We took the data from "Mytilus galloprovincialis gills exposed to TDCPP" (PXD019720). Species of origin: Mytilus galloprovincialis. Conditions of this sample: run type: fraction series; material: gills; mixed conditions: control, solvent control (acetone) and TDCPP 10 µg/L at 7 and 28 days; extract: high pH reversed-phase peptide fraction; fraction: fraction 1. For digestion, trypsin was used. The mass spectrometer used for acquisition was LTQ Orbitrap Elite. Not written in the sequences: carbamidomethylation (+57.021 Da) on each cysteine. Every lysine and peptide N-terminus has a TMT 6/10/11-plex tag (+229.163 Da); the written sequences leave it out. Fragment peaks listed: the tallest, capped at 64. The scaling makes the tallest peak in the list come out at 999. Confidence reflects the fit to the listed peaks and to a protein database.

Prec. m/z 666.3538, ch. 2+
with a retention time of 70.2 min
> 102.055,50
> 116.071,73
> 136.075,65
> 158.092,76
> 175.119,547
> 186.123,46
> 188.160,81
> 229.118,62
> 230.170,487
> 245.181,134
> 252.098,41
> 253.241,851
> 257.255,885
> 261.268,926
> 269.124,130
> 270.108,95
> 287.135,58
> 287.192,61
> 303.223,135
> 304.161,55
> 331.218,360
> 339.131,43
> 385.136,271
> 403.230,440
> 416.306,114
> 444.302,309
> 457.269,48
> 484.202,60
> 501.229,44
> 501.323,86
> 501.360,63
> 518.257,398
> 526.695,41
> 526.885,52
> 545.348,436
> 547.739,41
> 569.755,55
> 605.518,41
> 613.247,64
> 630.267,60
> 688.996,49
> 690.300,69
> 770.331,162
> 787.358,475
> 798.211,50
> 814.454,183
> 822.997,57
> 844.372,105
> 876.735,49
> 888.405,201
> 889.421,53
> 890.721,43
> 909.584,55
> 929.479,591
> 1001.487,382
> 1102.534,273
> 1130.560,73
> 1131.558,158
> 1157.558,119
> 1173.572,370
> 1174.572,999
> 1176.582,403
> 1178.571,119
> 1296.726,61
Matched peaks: 175.119: y1+; 304.161: y2+; 403.230: y3+; 518.257: y4+; 690.300: y6+; 787.358: y7+; 888.405: y8+; 1001.487: y9+; 331.218: b1+; 444.302: b2+; 545.348: b3+; 814.454: b6+; 929.479: b7+; 158.092: y1-NH3+; 287.135: y2-NH3+; 501.229: y4-NH3+; 770.331: y7-NH3+; 303.223: a1+; 416.306: a2+; 270.108: int PGD; 385.136: int PGDD; 484.202: int PGDDV; 613.247: int PGDDVE; 102.055: immonium E; 230.170: whole tag
Candidates, best first:
1) TITPGDDVER - 99%
Modifications: only the fixed ones; Molecular formula: C53[13C]4H95N14[15N]O21; Precursor mass error: -0.1 ppm; Bonds covered: 8 of 9; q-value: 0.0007; Protein: CAP-Gly domain-containing protein (MGAL_10B088758, A0A8B6E8G8); Protein's organism: Mytilus galloprovincialis; Observed mass: 1330.693 Da; Order taken from the database: G5-D6